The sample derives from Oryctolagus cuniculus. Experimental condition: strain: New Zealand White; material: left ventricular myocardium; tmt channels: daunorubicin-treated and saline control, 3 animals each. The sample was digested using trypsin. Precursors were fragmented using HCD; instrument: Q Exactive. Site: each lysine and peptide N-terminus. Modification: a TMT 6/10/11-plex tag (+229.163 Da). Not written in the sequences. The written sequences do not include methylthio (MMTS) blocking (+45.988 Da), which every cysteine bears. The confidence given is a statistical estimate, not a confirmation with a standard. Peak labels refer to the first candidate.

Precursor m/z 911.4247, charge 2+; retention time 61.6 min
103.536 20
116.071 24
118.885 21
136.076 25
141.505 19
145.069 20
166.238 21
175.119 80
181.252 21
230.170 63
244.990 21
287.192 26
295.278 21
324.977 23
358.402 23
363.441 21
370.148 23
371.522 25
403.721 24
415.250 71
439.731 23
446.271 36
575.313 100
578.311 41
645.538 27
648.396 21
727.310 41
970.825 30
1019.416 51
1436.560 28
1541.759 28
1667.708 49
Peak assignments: 175.119 y1, 446.271 y4, 575.313 y5, 287.192 b1, 415.250 b2, 578.311 b3, 727.310 b4, 1019.416 b6, 136.076 imm. Y, 230.170 whole tag
Proposed sequence: GQYCYELDETAVR - 99%
Modifications: only the fixed ones
Elemental formula: C75[13C]4H121N18[15N]O26S2
Monoisotopic mass: 1820.8276 Da
Matched intensity: 50%
Protein match: Vitronectin (VTN, P22458)
Position in protein: 177-189
Order not shown by the fragments: Y5-E6, L7-D8, T10-V12